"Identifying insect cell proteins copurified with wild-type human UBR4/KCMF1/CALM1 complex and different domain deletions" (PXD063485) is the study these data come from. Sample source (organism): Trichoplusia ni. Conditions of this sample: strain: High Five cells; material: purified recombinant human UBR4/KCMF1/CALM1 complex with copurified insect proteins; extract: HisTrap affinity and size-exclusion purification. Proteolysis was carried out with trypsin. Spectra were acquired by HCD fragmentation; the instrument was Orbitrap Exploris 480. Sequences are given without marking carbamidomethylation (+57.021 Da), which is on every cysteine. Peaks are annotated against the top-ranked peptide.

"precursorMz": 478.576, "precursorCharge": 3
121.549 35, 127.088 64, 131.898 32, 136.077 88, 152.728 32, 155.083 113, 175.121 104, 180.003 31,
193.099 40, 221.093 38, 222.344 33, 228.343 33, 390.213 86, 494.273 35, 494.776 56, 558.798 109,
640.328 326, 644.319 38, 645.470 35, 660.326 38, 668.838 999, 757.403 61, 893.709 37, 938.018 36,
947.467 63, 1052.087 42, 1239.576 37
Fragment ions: {"175.121": "y1 +R", "390.213": "y3 +SQ", "494.273": "y8++", "558.798": "y9++ +E", "640.328": "y10++ +Y", "668.838": "y11++ +G", "155.083": "b2 +PG", "644.319": "y5-NH3", "757.403": "y6-NH3", "660.326": "y11-NH3++", "127.088": "a2", "193.099": "GY-CO internal", "221.093": "GY internal", "136.077": "Imm-Y"}
Peptide matches:
1. PGYENVIRDSQR [0.99]
Share of listed intensity explained: 81%; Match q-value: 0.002; Protein match: Cyclin-T-like (LOC113504303, A0A7E5WQB7); Location: 578-589; Neutral mass: 1432.706 Da; Residues whose order the peaks leave open: N5-D9, S10-Q11